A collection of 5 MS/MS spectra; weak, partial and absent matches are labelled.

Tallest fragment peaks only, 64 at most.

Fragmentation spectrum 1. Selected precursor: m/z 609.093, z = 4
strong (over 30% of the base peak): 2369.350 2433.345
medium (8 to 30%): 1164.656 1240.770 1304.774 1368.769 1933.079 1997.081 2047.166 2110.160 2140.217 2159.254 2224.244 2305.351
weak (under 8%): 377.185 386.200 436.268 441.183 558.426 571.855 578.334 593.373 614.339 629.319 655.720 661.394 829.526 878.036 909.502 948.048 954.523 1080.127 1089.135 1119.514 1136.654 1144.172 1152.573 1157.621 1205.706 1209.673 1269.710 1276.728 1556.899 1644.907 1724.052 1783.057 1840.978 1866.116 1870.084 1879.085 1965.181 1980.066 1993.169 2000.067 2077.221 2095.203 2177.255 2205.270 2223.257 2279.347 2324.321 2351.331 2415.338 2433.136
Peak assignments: y3 at 441.183; y10 at 1269.710; y11 at 1368.769; y15 at 1840.978; y15^3 at 614.339; y16 at 1997.081; y17 at 2110.160; y18 at 2223.257; b5 at 593.373; b10 at 1164.656; b17 at 1993.169; b18 at 2140.217; y3-CH4SO at 377.185; y10-CH4SO at 1205.706; y11-CH4SO at 1304.774; y16-CH4SO at 1933.079; y16-NH3 at 1980.066; y18-CH4SO at 2159.254; y18-H2O at 2205.270; a10 at 1136.654; a17 at 1965.181; p at 2433.345
Peptide call: [Gln->pyro-Glu]-QVLIRPC[Carbamidomethyl]SKVIVRFLTVM[Oxidation]M[Oxidation]K
Match probability: 90%
Alternative assignments: none found

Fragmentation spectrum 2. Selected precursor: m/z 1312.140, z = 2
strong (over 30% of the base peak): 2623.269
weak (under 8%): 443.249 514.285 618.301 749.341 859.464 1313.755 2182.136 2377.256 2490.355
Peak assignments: b5 at 618.301; b6 at 749.341; p at 2623.269
Peptide call: SVFHFMGTSTFSEYTVVADISVAK
Match probability: 60%
Alternative assignments: something unlisted [40%]

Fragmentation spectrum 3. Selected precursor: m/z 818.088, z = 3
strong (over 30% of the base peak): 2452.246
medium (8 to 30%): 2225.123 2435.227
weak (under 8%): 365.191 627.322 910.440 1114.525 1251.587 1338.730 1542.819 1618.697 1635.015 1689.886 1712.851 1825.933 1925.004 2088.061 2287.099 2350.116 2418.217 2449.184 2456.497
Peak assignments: y8 at 910.440; y10 at 1114.525; y11 at 1251.587; y15 at 1712.851; y16 at 1825.933; y17 at 1925.004; y18 at 2088.061; y19 at 2225.123; b3 at 365.191; b5 at 627.322; b11 at 1338.730; b13 at 1542.819; b14 at 1689.886; p at 2452.246
Peptide call: LNHYVLYKAVHGFFTSNNATR
Match probability: 90%
Alternative assignments: none found

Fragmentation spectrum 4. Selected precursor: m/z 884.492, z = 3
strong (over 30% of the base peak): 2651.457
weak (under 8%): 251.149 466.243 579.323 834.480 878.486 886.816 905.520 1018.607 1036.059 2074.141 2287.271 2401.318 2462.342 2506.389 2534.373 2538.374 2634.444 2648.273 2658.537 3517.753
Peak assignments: y20 at 2287.271; y21 at 2401.318; y22 at 2538.374; b2 at 251.149; b4 at 466.243; b5 at 579.323; b8 at 834.480; b9 at 905.520; b10 at 1018.607; b22 at 2534.373; a22 at 2506.389; p-H2O^3 at 878.486; p at 2651.457
Peptide call: LHNTIALAALVYC[Carbamidomethyl]VKKVYELYAV
Match probability: 90%
Alternative assignments: none found

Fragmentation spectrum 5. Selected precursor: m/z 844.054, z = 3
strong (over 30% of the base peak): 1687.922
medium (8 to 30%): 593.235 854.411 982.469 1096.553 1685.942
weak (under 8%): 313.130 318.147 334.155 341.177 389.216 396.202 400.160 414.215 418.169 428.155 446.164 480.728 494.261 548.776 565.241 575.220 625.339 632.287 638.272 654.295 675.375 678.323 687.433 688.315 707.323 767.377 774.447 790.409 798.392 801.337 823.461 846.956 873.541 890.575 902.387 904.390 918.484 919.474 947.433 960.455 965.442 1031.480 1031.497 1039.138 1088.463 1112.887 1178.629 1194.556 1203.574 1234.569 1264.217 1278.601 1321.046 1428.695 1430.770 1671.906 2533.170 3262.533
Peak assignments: y5 at 638.272; y6 at 801.337; y7 at 902.387; y8 at 1088.463; b3 at 414.215; b8 at 960.455; b8^2 at 480.728; b9 at 1031.497; b10 at 1194.556; b3-H2O at 396.202
Peptide call: HLYPNTAYAYTFWTYM[Oxidation]MNAR
Match probability: 45%
Alternative assignments: HLYPNTAYAYTFWTYMM[Oxidation]NAR [45%]

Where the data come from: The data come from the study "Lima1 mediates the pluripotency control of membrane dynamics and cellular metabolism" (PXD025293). The biological material was derived from Mus musculus. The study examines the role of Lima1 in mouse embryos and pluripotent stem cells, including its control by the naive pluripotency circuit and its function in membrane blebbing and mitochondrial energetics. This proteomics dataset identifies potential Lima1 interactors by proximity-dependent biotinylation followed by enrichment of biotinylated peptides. Proximity-biotinylated lysates (1 mg) digested with LysC/trypsin; biotinylated peptides enriched with anti-biotin antibody beads; C18 Stage tips; nanoElute C18 90 min gradient; timsTOF Pro positive mode PASEF. The protease here was trypsin. The experiment used timsTOF Pro as its mass spectrometer. Charge deconvolution was applied to those fragments whose charge was readable.